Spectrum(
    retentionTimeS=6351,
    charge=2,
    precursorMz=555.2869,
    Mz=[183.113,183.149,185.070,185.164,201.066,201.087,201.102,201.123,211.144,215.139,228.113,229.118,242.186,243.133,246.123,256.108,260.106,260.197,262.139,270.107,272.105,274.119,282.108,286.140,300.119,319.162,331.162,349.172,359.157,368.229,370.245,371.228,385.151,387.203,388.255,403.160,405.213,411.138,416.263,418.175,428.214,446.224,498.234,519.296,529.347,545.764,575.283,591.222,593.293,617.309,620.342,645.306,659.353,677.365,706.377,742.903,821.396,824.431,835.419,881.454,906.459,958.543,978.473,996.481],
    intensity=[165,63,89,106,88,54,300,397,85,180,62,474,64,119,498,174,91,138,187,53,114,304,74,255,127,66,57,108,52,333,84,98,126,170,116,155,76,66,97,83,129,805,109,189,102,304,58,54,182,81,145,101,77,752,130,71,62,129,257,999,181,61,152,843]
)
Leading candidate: IDGFGTMQLK
How sure: firm
Molecular formula: C49H80N12O15S
Monoisotopic mass: 1108.5587 Da
Explained intensity: 42%
Ion assignments:
ion	m/z
a2	201.12
b2	229.12
y2-H2O	242.19
y2	260.20
b3	286.14
y3-H2O	370.25
y3-NH3	371.23
y3	388.26
internal GTMQ	418.18
y4	519.30
y5	620.34
y6-H2O	659.35
y6	677.37
y7	824.43
y8	881.45
y9-H2O	978.47
y9	996.48

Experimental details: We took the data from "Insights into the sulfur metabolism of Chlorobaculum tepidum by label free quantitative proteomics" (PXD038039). The sample material stems from Chlorobaculum tepidum TLS. Experimental condition: material: whole cell lysate; time: 20 hours post incubation. Digestion of the proteins employed trypsin. For these spectra the fragmentation method was HCD.